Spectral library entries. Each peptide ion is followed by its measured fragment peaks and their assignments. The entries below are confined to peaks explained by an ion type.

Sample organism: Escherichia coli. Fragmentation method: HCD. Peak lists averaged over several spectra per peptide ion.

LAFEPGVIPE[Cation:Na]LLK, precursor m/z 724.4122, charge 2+
(120.081,87) "imm(F)"
(129.102,30) "y1-H2O"
(130.087,30) "y1-NH3"
(147.113,44) "y1"
(155.082,7) "PG internal"
(157.134,31) "a2"
(183.149,19) "IP-CO internal"
(185.129,43) "b2"
(191.118,11) "AF-CO internal"
(211.144,8) "IP internal"
(219.113,9) "AF internal"
(227.103,13) "EP internal"
(249.124,12) "FE-CO internal"
(254.150,8) "PGV internal"
(260.197,17) "y2"
(277.118,12) "FE internal"
(332.197,11) "b3"
(494.296,9) "y9++"
(587.318,7) "a6"
(615.312,12) "b6"
(621.359,13) "y5"
(734.444,5) "y6"
(890.535,15) "y8"
(891.550,5) "y8 isotope"
(969.577,7) "y9-H2O"
(987.585,100) "y9"
(1047.549,28) "a10"
(1075.543,47) "b10"
(1098.619,5) "y10-H2O"
(1116.630,11) "y10"
(1160.633,26) "a11"
(1188.628,10) "b11"
(1263.697,15) "y11"
(1334.739,9) "y12"
Match confidence: 0.99

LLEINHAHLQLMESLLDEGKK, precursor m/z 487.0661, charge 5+
(129.103,89) "y1-H2O"
(130.087,19) "y1-NH3"
(147.113,39) "y1"
(199.181,76) "a2"
(227.176,25) "b2"
(332.229,27) "y3"
(345.194,15) "y6++"
(348.124,11) "MES internal"
(443.261,18) "y4-H2O"
(461.276,46) "y4"
(464.755,11) "b8++"
(576.299,100) "y5"
(585.334,60) "b10++"
(641.870,30) "b11++"
(689.385,68) "y6"
(707.389,11) "b12++"
(802.463,12) "y7"
(889.495,15) "y8"
Match confidence: 0.99

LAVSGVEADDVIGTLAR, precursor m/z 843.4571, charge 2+
(157.133,34) "a2"
(175.119,18) "y1"
(185.128,100) "b2"
(284.196,21) "b3"
(315.166,14) "AVSG internal"
(373.172,12) "SGVE internal"
(400.255,12) "a5"
(410.240,13) "b5-H2O"
(428.250,32) "b5"
(517.309,42) "y5"
(527.318,11) "b6"
(630.393,29) "y6"
(729.459,22) "y7"
(959.515,36) "y9"
(1030.552,65) "y10"
(1159.595,94) "y11"
(1258.660,19) "y12"
(1315.684,45) "y13"
(1402.719,58) "y14"
Match confidence: 0.99

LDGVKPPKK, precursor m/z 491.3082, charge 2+
(70.065,26) "imm(P)"
(72.081,33) "imm(V)"
(84.081,62) "imm(K-NH3)"
(86.097,90) "imm(L/I)"
(101.107,4) "imm(K)"
(129.102,100) "y1-H2O"
(130.086,27) "y1-NH3"
(147.113,34) "y1"
(195.113,3) "PP internal"
(201.123,19) "a2"
(229.118,13) "b2"
(275.207,5) "y2"
(286.140,12) "b3"
(372.259,6) "y3"
(377.253,10) "y7++"
(434.766,10) "y8++"
(451.302,9) "y4-H2O"
(469.313,39) "y4"
(597.408,11) "y5"
(753.497,12) "y7"
(868.525,11) "y8"
Match confidence: 0.99

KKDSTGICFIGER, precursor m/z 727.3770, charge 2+
(101.107,17) "a1"
(102.055,9) "imm(E)"
(120.081,20) "imm(F)"
(158.092,7) "y1-NH3"
(175.119,48) "y1"
(187.071,10) "GE internal"
(244.129,9) "KD internal"
(257.197,14) "b2"
(361.182,14) "y3"
(621.334,10) "y5"
(663.326,16) "y12++"
(724.343,28) "y6"
(837.424,11) "y7"
(894.448,51) "y8"
(995.494,28) "y9"
(1082.527,77) "y10"
(1197.555,100) "y11"
(1325.643,21) "y12"
Match confidence: 0.99

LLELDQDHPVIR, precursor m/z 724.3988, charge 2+
(101.072,17) "imm(Q)"
(102.056,7) "imm(E)"
(110.072,35) "imm(H)"
(169.134,7) "PV-CO internal"
(175.120,47) "y1"
(197.129,11) "PV internal"
(199.181,100) "a2"
(207.126,14) "HP-CO internal"
(227.176,78) "b2"
(235.121,19) "HP internal"
(288.204,12) "y2"
(356.219,47) "b3"
(387.273,6) "y3"
(424.228,7) "y7-NH3++"
(484.326,84) "y4"
(490.253,14) "y8++"
(546.795,30) "y9++"
(602.312,24) "y10-H2O++"
(611.317,37) "y10++"
(621.385,74) "y5"
(667.858,25) "y11++"
(715.393,10) "prec-H2O++"
(715.892,10) "prec-NH3++"
(736.414,22) "y6"
(847.448,9) "y7-NH3"
(864.472,34) "y7"
(936.481,10) "a8"
(964.477,15) "b8"
(979.498,58) "y8"
(1092.582,39) "y9"
(1203.616,8) "y10-H2O"
(1221.627,44) "y10"
Match confidence: 0.99